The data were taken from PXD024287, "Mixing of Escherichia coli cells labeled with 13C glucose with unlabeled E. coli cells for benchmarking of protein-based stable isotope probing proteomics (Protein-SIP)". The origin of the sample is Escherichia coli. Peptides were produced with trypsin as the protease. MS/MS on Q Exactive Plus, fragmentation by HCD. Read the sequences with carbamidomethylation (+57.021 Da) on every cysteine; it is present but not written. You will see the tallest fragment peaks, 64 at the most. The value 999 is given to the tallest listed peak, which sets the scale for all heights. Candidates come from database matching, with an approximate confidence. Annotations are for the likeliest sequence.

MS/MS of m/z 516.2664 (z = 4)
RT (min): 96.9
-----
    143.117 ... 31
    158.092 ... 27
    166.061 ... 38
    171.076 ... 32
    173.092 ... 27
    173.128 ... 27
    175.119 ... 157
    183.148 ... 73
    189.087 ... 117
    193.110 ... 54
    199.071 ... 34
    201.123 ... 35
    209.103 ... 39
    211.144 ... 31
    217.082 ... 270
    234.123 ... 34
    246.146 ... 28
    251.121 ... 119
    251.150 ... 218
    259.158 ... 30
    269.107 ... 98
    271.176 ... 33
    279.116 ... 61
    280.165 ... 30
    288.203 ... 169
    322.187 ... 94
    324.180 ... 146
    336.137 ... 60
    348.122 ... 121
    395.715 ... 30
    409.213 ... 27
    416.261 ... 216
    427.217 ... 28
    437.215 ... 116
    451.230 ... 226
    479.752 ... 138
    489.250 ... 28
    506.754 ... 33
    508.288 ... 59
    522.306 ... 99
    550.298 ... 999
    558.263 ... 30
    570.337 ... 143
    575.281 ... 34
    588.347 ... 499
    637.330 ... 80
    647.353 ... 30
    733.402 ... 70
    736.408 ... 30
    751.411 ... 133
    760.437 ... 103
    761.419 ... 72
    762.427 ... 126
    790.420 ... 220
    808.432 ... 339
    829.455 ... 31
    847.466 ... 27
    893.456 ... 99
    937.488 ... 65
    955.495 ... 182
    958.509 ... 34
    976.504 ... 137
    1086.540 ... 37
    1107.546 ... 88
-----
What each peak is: y1 (175.119) | y2 (288.203) | y3 (416.261) | y4(2+) (259.158) | y5 (588.347) | y6 (751.411) | y7 (808.432) | y8 (955.495) | y9 (1086.540) | b2 (251.150) | b3 (322.187) | b4 (451.230) | b5 (550.298) | b6 (647.353) | b6(2+) (324.180) | b7 (760.437) | b8 (847.466) | b9 (976.504) | b10 (1107.546) | y1-17 (158.092) | y2-17 (271.176) | y5-18 (570.337) | y6-18 (733.402) | y7-18 (790.420) | y7-18(2+) (395.715) | y8-18 (937.488) | b8-18 (829.455) | b9-18(2+) (479.752) | a5 (522.306) | internal AT (173.092) | internal LS-28 (173.128) | internal PL-28 (183.148) | internal SE-28 (189.087) | internal SE-18 (199.071) | internal LS (201.123) | internal HA (209.103) | internal PL (211.144) | internal SE (217.082) | internal MF-28 (251.121) | internal MF (279.116) | internal MFG (336.137) | internal SEM (348.122) | internal PLSE (427.217) | internal HAEV (437.215) | internal PLSEM (558.263)
Best candidate: IHAEVPLSEMFGYATQLR
P(correct): 99%
PTMs: none
Elemental formula: C93H144N24O27S
Bonds covered: 16 of 17
Observed mass: 2061.036 Da